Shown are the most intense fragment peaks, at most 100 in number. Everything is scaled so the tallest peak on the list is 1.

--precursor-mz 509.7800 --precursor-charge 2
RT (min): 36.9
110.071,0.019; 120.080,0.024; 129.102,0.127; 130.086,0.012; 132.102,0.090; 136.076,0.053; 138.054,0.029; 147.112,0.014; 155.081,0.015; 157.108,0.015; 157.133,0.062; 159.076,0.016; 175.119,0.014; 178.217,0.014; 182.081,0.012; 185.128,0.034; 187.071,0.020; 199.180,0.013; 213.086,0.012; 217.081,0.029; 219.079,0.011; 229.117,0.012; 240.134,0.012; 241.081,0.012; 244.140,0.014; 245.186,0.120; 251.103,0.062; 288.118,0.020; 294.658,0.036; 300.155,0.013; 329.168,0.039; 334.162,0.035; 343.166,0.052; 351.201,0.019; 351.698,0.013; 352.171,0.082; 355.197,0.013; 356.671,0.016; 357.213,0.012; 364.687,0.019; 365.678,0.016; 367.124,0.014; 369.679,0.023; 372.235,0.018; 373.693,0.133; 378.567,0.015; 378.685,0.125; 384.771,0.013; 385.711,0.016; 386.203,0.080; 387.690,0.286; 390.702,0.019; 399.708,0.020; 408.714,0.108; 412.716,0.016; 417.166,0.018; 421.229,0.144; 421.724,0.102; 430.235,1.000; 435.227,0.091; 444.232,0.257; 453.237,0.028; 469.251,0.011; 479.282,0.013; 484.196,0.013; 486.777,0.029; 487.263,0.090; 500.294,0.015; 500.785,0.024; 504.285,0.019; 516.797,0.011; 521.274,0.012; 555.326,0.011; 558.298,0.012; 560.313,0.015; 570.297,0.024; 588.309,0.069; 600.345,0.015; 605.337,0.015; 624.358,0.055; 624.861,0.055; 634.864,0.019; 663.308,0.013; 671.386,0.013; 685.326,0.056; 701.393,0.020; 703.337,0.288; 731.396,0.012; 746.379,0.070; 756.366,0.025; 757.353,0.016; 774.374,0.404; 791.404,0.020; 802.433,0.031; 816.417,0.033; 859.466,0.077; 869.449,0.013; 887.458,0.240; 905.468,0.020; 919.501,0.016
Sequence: RSKDTDALI [confident]
PTMs: none; Molecular formula: C42H75N13O16; Monoisotopic mass: 1017.5455 Da; Error: -0.0 ppm; Explained intensity: 49%; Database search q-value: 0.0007; From protein: E3 ubiquitin-protein ligase HECTD1 (HECTD1, Q9ULT8); Residues: 371-379; Precursor neutral mass: 1017.545 Da; Residues whose order the peaks leave open: R1-S2
Annotated peaks:
| m/z | ion |
|---|---|
| 774.374 | b7 |
| 703.337 | b6 |
| 387.690 | b7 2+ |
| 444.232 | b8 2+ |
| 887.458 | b8 |
| 378.685 | b7-H2O 2+ |
| 245.186 | y2 |
| 435.227 | b8-H2O 2+ |
| 487.263 | b4 |
| 132.102 | y1 |
| 352.171 | b6 2+ |
| 859.466 | a8 |
| 746.379 | a7 |
| 588.309 | b5 |
| 157.133 | AL-CO internal |
| 685.326 | b6-H2O |
| 343.166 | b6-H2O 2+ |
| 294.658 | b5 2+ |
| 185.128 | AL internal |
| 217.081 | DT internal |
| 756.366 | b7-H2O |
| 570.297 | b5-H2O |
| 187.071 | DA internal |
| 288.118 | TDA internal |
| 372.235 | b3 |
| 757.353 | b7-NH3 |
| 159.076 | DA-CO internal |
| 560.313 | a5 |
| 244.140 | b2 |
| 869.449 | b8-H2O |
| 300.155 | DAL internal |
| 469.251 | b4-H2O |

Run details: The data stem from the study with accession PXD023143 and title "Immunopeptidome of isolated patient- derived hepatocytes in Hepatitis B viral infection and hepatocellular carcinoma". The origin of the sample is Homo sapiens. The sample: extract: HLA-I bound peptides (immunoprecipitation). No digest: the peptides were measured without adding a protease. Acquired on Orbitrap Fusion Lumos with HCD.